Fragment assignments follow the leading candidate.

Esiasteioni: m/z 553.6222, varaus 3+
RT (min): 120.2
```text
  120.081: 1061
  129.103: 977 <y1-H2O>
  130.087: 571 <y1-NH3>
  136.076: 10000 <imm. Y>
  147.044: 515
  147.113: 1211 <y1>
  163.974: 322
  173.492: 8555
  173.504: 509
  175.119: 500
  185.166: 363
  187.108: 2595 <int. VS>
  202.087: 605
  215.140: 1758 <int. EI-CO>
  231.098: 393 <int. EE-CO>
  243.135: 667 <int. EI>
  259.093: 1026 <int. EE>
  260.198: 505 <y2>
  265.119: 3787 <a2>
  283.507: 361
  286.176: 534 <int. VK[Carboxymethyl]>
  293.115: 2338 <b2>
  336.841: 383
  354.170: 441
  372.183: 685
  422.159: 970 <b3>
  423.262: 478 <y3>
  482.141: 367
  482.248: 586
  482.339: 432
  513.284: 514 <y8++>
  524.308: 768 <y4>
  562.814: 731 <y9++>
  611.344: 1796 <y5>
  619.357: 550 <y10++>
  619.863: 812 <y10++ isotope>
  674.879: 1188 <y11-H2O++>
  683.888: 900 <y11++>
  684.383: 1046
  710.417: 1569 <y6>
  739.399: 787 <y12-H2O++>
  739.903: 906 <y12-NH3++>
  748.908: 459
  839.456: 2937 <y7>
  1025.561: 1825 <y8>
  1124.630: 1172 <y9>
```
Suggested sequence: YEEIVK[Carboxymethyl]EVSTYIK - 0.75

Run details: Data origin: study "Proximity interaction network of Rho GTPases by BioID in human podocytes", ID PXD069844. The sample under study is from Homo sapiens. Sample details: material: immortalized podocytes, streptavidin pulldown; treatment: BioID bait Rac1; genotype: wild type. Proteolysis: trypsin. Acquired on Orbitrap Fusion.